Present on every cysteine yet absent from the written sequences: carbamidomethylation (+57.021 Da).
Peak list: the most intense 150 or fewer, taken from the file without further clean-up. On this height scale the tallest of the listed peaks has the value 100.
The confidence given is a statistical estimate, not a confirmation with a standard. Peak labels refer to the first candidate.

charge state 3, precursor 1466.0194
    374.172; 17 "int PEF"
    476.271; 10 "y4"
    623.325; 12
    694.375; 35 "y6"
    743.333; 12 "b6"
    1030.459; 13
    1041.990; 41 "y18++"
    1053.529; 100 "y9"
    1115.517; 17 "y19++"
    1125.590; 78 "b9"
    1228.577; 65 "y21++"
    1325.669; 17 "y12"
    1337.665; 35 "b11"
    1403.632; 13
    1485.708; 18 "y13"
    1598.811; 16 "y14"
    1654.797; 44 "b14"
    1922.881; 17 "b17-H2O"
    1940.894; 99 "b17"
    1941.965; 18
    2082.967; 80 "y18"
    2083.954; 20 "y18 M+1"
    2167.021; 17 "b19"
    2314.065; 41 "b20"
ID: VEQQEEILRPDTTDQGTPEFPEEELCSGKPFDAFTDLK
Confidence: 0.90
Modified residues: only the fixed ones; Elemental formula: C191H291N47O70S; Precursor error: -0.3 ppm; Share of listed intensity explained: 93%; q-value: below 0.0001; Protein: Vitronectin (Vtn, P29788); Position in protein: 130-167; Residues whose order the peaks leave open: V1-E6, I7-R9, P10-D11, T12-D14, Q15-T17, P18-E19, P21-E24, S27-K29, P30-D32, A33-F34, T35-K38

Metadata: The sample is from Mus musculus. The sample: material: inferior vena cava tissue; time: postoperative day 7. The digestion used trypsin. Instrument = Q Exactive HF.